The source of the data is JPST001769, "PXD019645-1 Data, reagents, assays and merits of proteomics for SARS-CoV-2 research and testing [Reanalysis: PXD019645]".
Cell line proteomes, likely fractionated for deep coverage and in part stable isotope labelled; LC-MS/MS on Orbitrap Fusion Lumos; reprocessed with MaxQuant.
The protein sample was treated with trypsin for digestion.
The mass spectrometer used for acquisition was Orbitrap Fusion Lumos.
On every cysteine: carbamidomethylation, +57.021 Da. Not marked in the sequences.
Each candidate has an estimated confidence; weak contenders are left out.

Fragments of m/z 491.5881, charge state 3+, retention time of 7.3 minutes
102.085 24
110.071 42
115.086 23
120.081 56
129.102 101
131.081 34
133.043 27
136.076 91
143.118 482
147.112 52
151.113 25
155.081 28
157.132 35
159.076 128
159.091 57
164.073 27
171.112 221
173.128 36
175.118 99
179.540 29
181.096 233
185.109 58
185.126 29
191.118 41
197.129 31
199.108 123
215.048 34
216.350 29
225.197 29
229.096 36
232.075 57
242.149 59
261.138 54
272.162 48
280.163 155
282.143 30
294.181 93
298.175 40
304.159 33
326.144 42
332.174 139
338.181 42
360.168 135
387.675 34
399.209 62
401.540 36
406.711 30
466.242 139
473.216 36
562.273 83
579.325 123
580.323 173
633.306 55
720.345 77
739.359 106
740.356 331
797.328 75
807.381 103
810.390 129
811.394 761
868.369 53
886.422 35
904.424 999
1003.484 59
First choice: TGLPTVPSSAYSHR - 0.99
Elemental formula: C64H101N19O21
Calculated monoisotopic mass: 1471.7419 Da
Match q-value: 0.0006
Residues the ladder does not order: T1-G2, P4-T5, S12-H13
Annotated peaks: imm. H at 110.071, a2 at 131.081, imm. Y at 136.076, b2 at 159.076, y1 at 175.118, b3 at 272.162, int. PTV-18 at 280.163, int. PTV at 298.175, y3 at 399.209, y4 at 562.273, y5 at 633.306, y6 at 720.345, y7 at 807.381, y8-18 at 886.422, y8 at 904.424, y9 at 1003.484